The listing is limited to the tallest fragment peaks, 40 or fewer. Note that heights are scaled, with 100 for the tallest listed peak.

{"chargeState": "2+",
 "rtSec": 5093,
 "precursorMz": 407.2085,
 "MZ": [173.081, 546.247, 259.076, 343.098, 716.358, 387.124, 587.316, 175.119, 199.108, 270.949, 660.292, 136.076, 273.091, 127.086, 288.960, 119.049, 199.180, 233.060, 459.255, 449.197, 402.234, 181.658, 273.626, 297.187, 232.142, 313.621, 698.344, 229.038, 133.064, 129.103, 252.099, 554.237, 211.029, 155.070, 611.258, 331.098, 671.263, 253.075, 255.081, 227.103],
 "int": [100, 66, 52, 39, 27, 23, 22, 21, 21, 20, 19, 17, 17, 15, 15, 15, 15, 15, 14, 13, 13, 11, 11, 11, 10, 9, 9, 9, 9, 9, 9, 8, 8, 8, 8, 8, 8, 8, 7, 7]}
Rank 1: PEGAGPGTK (confidence 99%)
Formula: C34H56N10O13 | Monoisotopic mass: 812.4028 Da | Mass error: -0.5 ppm | Share of listed intensity explained: 17% | Backbone bonds with an ion: 4 of 8 | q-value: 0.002 | Order taken from the database: G3-A4, P6-K9
Peaks accounted for:
y1-H2O 129.103
a2 199.108
b2 227.103
y4 402.234
y5 459.255
y7 587.316
y8-H2O 698.344
y8 716.358

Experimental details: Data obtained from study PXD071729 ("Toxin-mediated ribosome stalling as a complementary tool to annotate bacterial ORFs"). The sample under study is from Mycobacterium tuberculosis H37Rv. Enzyme used for proteolysis: trypsin. The spectra were recorded on Orbitrap Eclipse.